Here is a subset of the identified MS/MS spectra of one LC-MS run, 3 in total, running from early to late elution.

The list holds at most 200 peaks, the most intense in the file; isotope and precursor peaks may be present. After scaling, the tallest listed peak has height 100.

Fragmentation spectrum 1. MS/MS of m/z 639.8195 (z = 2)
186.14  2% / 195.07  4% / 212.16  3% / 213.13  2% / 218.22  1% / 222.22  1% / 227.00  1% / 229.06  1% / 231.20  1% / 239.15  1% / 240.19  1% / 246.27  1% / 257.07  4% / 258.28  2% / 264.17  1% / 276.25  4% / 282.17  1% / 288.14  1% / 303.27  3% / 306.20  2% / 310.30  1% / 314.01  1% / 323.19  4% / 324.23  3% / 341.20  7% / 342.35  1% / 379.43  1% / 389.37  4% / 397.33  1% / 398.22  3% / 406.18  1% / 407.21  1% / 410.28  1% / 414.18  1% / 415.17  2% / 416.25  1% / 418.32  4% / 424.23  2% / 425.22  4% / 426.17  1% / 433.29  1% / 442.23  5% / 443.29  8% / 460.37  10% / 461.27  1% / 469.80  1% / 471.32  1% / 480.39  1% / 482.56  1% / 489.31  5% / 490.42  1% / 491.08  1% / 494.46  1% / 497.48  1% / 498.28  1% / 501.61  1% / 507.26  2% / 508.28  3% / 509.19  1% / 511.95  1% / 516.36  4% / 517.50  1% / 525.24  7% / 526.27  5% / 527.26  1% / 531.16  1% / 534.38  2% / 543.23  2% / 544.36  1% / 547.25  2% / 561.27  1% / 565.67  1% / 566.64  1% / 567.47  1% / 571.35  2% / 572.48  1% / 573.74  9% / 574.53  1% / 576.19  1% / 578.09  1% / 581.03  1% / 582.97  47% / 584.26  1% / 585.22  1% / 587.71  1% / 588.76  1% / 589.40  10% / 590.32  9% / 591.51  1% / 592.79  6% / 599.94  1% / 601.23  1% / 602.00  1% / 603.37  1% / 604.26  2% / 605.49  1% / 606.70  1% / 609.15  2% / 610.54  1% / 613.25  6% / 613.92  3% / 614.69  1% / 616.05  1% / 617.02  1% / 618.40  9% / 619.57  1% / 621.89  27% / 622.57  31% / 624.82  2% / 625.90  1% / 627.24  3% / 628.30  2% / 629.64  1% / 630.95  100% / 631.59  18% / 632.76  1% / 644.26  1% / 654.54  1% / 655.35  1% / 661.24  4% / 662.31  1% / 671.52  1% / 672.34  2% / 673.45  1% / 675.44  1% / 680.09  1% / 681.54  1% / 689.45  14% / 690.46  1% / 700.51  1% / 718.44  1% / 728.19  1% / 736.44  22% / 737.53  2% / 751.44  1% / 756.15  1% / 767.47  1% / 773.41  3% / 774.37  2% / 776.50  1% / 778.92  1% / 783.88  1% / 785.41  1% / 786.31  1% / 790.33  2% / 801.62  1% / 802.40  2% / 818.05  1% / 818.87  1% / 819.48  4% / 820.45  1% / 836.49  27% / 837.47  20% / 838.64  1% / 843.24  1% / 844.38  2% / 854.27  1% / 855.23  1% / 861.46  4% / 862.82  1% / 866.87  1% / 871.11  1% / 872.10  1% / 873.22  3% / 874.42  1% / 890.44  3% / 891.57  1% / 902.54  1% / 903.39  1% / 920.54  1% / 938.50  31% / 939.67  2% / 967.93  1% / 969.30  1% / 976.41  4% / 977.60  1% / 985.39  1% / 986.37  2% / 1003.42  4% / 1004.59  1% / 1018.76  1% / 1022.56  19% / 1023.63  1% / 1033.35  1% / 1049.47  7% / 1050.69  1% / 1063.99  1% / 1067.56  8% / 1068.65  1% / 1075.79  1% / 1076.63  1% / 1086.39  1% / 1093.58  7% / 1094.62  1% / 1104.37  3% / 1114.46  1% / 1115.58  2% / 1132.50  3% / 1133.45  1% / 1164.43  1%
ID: NPETTFEALEK
P(correct): 90%
Backbone bonds with an ion: 10 of 10
Measured neutral mass: 1277.624 Da
Peak labels:
195.07 b2-NH3
212.16 b2
276.25 y2
323.19 b3-H2O
341.20 b3
389.37 y3
425.22 b4-NH3
426.17 b4-NH3+i
442.23 b4
443.29 y4-NH3
460.37 y4
461.27 y4+i
525.24 b5-H2O
534.38 y9²⁺
543.23 b5
544.36 b5+i
573.74 y10-H2O²⁺
582.97 y10²⁺
589.40 y5
630.95 parent-H2O²⁺
736.44 y6
737.53 y6+i
837.47 y7
838.64 y7+i
890.44 b8
891.57 b8+i
938.50 y8
939.67 y8+i
1003.42 b9
1004.59 b9+i
1049.47 y9-H2O
1067.56 y9
1068.65 y9+i
1132.50 b10
1133.45 b10+i

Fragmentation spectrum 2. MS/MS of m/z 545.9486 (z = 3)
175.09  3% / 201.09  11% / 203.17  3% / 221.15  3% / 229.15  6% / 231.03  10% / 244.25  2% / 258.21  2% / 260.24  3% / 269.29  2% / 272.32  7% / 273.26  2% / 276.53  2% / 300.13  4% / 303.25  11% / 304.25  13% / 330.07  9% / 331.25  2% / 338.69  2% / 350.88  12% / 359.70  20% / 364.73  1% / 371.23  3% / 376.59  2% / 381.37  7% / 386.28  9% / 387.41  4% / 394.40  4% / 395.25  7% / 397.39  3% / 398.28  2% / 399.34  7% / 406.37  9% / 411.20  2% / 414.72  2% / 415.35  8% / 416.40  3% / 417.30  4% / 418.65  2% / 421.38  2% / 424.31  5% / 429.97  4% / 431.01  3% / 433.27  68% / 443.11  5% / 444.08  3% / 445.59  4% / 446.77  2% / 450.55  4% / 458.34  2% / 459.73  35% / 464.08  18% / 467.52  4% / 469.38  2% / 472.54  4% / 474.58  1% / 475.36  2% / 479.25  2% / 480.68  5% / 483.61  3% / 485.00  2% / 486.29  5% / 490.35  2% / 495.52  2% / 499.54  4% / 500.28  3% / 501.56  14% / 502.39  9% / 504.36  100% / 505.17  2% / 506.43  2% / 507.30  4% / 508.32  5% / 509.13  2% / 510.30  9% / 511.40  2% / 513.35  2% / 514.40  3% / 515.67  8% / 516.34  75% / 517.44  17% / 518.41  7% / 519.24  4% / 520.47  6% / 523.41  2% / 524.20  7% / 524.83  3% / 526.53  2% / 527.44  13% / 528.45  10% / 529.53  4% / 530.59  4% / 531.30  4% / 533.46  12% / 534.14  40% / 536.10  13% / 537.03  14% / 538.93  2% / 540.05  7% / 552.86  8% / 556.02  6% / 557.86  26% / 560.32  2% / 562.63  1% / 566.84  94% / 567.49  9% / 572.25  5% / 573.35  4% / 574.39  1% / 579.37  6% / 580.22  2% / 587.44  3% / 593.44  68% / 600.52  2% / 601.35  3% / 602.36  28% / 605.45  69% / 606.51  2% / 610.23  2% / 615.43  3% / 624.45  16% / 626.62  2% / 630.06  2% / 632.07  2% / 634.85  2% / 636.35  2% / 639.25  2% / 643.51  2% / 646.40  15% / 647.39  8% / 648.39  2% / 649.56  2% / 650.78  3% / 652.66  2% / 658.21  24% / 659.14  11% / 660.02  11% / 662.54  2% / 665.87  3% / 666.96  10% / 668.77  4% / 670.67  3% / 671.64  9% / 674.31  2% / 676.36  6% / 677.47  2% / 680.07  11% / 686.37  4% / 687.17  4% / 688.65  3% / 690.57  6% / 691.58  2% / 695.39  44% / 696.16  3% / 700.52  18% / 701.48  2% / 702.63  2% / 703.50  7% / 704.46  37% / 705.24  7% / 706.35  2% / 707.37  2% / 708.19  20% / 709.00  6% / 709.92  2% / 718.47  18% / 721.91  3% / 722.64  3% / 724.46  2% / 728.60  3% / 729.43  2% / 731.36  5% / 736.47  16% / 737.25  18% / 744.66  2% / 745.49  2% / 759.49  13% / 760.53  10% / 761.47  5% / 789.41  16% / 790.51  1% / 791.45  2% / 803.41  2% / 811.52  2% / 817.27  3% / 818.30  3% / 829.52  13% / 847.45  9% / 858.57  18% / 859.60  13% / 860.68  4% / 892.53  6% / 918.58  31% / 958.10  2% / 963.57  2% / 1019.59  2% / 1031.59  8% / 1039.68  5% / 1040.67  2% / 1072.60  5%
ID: DLAAHAPIELTAQ(+0.98)ER
P(correct): 99%
Backbone bonds with an ion: 11 of 14
Measured neutral mass: 1634.824 Da
Peak labels:
229.15 b2
303.25 y5²⁺
304.25 y2
371.23 b4
386.28 b8-H2O²⁺
433.27 y3
459.73 b9²⁺
504.36 y4
505.17 y4+i
508.32 b5
516.34 b10²⁺
557.86 b11-H2O²⁺
566.84 b11²⁺
579.37 b6
580.22 b6+i
593.44 b12-H2O²⁺
602.36 b12²⁺
605.45 y5
606.51 y5+i
624.45 y11-H2O²⁺
666.96 b13²⁺
676.36 b7
677.47 b7+i
704.46 y13²⁺
718.47 y6
789.41 b8
790.51 b8+i
829.52 y7-H2O
847.45 y7
918.58 b9
1031.59 b10

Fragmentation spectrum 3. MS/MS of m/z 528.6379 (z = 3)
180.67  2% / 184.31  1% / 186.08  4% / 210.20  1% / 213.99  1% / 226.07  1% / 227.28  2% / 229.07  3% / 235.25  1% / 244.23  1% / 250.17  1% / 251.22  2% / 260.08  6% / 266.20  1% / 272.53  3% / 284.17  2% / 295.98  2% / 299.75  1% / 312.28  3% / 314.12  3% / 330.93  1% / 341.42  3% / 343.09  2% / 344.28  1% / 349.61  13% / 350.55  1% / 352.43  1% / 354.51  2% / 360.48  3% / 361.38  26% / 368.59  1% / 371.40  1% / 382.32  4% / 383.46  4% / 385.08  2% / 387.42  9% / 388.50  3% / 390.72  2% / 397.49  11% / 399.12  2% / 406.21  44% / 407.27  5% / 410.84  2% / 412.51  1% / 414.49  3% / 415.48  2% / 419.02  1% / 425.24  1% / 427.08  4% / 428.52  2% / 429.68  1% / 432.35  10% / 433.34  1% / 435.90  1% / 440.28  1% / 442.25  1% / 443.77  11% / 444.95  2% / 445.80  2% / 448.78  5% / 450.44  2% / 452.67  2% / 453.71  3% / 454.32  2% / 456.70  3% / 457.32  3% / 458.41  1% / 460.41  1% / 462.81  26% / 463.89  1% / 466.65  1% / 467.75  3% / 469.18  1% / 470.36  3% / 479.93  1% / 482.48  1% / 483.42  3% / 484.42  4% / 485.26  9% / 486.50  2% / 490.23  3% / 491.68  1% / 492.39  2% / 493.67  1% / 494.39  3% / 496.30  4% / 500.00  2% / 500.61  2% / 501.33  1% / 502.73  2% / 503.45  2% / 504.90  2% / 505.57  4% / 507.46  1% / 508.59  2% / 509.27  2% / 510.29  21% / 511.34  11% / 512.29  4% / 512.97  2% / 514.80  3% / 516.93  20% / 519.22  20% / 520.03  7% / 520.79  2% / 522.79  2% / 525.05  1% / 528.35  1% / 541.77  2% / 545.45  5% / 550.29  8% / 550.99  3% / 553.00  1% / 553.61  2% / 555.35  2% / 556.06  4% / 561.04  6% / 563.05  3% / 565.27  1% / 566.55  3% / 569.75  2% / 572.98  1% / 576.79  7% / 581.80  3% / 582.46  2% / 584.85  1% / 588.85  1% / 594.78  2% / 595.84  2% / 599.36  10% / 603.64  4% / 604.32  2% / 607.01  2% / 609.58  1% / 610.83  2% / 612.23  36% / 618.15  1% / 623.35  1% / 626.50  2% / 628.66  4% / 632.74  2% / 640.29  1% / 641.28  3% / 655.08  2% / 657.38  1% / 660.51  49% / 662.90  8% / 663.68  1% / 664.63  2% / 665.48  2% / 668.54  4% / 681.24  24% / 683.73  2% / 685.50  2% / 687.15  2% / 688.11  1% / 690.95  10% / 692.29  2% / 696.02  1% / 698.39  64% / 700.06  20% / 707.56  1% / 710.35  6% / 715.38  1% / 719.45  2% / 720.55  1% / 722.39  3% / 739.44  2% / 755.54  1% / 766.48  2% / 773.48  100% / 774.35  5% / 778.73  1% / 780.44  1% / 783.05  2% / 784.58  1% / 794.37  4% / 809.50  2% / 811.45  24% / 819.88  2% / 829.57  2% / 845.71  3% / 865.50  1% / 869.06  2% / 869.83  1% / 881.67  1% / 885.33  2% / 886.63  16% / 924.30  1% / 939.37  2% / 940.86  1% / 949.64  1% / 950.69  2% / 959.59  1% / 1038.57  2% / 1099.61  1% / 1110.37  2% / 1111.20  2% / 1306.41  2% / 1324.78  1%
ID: GQN(+0.98)ALNVLLDIATLK
P(correct): 95%
Backbone bonds with an ion: 11 of 14
Measured neutral mass: 1582.892 Da
Peak labels:
186.08 b2
284.17 b3-NH3
349.61 b7²⁺
361.38 y3
387.42 y7²⁺
397.49 b8-H2O²⁺
406.21 b8²⁺
432.35 y4
433.34 y4+i
443.77 y8²⁺
462.81 b9²⁺
485.26 b5
545.45 y5
550.29 y10²⁺
599.36 b6
612.23 b12²⁺
660.51 y6
662.90 b13²⁺
690.95 y13-H2O²⁺
698.39 b7
700.06 y13²⁺
719.45 b14²⁺
773.48 y7
774.35 y7+i
811.45 b8
886.63 y8

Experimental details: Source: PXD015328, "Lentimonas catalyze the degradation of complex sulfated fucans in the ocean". Sample details: organism: Lentimonas sp; material: cells; extract: soluble proteins, in-gel tryptic digest. Digestion: trypsin. The instrument in this experiment was LTQ Orbitrap; ions were fragmented by CID. Fragment masses are of low resolution, good to about 0.5 m/z.